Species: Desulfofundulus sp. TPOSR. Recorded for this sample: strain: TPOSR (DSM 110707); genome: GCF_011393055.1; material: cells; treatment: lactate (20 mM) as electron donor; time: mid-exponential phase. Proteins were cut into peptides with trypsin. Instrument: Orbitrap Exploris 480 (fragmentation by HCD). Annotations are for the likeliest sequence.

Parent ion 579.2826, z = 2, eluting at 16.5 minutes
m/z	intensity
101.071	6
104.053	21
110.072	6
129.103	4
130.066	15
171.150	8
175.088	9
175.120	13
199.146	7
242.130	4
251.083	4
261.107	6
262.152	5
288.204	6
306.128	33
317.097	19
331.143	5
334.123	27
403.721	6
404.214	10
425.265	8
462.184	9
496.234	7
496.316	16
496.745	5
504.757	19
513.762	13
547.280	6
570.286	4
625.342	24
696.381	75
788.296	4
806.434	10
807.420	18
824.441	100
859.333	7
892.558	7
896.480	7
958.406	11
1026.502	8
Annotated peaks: 824.441 = y7, 696.381 = y6, 306.128 = a2, 334.123 = b2, 625.342 = y5, 104.053 = Imm-M, 807.420 = y7-NH3, 175.120 = y1, 806.434 = y7-H2O, 404.214 = y7-NH3++, 462.184 = b3, 425.265 = y3, 110.072 = Imm-H, 288.204 = y2, 101.071 = Imm-Q, 547.280 = prec-CH4SO++, 403.721 = y7-H2O++
Sequence: M(ox)WQAEAHIR
ID confidence: 0.80
Not ruled out: MW(ox)QAEAHIR (prob. 0.20)
These differ only in where the modification sits.